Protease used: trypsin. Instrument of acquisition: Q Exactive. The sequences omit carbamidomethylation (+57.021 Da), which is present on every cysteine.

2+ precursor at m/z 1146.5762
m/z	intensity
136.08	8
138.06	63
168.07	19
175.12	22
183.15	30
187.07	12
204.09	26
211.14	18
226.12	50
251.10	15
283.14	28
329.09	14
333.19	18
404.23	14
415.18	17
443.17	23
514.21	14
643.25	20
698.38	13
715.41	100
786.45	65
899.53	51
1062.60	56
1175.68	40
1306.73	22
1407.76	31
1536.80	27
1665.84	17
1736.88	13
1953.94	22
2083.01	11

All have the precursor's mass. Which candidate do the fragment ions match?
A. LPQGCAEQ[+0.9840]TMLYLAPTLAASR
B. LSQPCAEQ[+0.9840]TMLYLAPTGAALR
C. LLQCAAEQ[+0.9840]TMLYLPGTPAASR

A
b and y ions with a match: 15 for A, 1 for B and 3 for C.

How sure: confident
Annotated peaks:
715.41,y7+
786.45,y8+
1062.60,y10+
899.53,y9+
226.12,int PQ
1175.68,y11+
1407.76,y13+
183.15,a2+
283.14,int PQG
1536.80,y14+
443.17,int PQGC
1953.94,y18+
1306.73,y12+
175.12,y1+
643.25,int PQGCAE
211.14,b2+
333.19,y3+
1665.84,y15+
404.23,y4+
514.21,int PQGCA
698.38,y7-NH3+
1736.88,y16+
136.08,immonium Y